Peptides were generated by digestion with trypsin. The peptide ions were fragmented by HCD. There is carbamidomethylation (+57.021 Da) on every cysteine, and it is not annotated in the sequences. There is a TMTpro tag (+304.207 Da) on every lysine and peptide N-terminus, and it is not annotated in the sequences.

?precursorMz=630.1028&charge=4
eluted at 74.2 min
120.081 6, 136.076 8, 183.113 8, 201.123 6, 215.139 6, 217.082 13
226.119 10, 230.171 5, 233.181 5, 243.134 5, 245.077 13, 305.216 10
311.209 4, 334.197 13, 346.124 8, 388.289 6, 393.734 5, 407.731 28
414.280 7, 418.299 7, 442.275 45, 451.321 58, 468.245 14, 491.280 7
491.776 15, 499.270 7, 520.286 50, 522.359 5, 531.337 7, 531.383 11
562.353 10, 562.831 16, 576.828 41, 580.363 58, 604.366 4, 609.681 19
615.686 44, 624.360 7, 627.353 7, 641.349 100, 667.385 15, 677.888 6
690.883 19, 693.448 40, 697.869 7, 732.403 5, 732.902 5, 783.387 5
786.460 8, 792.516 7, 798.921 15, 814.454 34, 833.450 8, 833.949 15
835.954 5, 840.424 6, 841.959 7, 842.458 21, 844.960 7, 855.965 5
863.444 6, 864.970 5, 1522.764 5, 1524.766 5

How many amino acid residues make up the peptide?
17 amino acid residues.

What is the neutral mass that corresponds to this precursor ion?
Using (m/z − 1.00728) × 4, the mass is 2516.382 Da.

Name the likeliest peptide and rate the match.
HPQFPAGLEVTDEVLEK [confident, 99%]

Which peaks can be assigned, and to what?
120.081 -> imm F | 183.113 -> int VT-H2O | 201.123 -> int VT | 215.139 -> int LE-CO | 217.082 -> int TD | 226.119 -> int PQ | 243.134 -> int LE | 245.077 -> int DE | 305.216 -> whole tag | 334.197 -> b3++ | 346.124 -> int TDE | 407.731 -> b4++ | 414.280 -> a1+ | 442.275 -> b1+ | 451.321 -> y1+ | 468.245 -> int PAGLE | 491.776 -> b6++ | 520.286 -> b7++ | 562.353 -> y2-H2O+ | 576.828 -> b8++ | 580.363 -> y2+ | 641.349 -> b9++ | 667.385 -> b3+ | 690.883 -> b10++ | 693.448 -> y3+ | 732.403 -> b11-H2O++ | 732.902 -> b11-NH3++ | 786.460 -> a4+ | 792.516 -> y4+ | 798.921 -> b12++ | 814.454 -> b4+ | 863.444 -> b13++

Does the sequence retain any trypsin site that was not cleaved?
Missed sites: 0.

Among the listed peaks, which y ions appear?
y1, y2, y3 and y4.

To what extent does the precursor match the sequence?
With a calculated m/z of 630.1016, the error comes to +1.9 ppm.

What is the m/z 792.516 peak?
The peak at m/z 792.516 comes from y4+, that is, the last 4 residues (VLEK), charge 1+.